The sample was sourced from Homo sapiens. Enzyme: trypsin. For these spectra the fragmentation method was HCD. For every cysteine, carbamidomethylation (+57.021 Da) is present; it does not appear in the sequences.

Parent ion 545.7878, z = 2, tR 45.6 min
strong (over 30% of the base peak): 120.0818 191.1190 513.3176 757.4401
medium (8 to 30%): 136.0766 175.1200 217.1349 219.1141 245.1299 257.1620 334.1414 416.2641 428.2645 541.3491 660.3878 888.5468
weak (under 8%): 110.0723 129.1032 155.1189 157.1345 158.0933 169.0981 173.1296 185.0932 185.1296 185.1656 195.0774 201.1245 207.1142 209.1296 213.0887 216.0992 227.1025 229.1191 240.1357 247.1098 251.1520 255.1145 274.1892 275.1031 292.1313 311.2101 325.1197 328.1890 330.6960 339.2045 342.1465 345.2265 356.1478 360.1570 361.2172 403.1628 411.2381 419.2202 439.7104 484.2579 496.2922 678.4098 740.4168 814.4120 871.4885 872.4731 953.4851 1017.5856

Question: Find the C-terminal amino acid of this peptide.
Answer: R (arginine).

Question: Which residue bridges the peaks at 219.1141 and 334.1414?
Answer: The match is asparagine (N) with deamidation: gap 115.0273, residue mass 115.0269.

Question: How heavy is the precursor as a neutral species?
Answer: The neutral mass is 1089.561 Da, from (m/z − 1.00728) × 2.

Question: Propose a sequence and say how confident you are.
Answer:
1) FAN[Deamidated]PFPAAVR	0.99

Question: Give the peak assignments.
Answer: y5 (513.3176) | y7 (757.4401) | imm. F (120.0818) | a2 (191.1190) | b2 (219.1141) | int(PF-CO) (217.1349) | y1 (175.1200) | y6 (660.3878) | y5^2 (257.1620) | int(PF) (245.1299) | b3 (334.1414) | y4 (416.2641) | y5-NH3 (496.2922) | int(PAA) (240.1357) | y8 (872.4731) | int(PAAV) (339.2045) | int(N[Deamidated]P) (213.0887) | int(PA) (169.0981) | y3 (345.2265) | int(N[Deamidated]P-CO) (185.0932) | int(N[Deamidated]PF) (360.1570) | y7-NH3 (740.4168) | y1-NH3 (158.0933) | y2 (274.1892) | y6^2 (330.6960) | int(PFPAA) (484.2579)

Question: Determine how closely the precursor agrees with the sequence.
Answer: From the calculated m/z, 545.7876, an error of +0.3 ppm follows.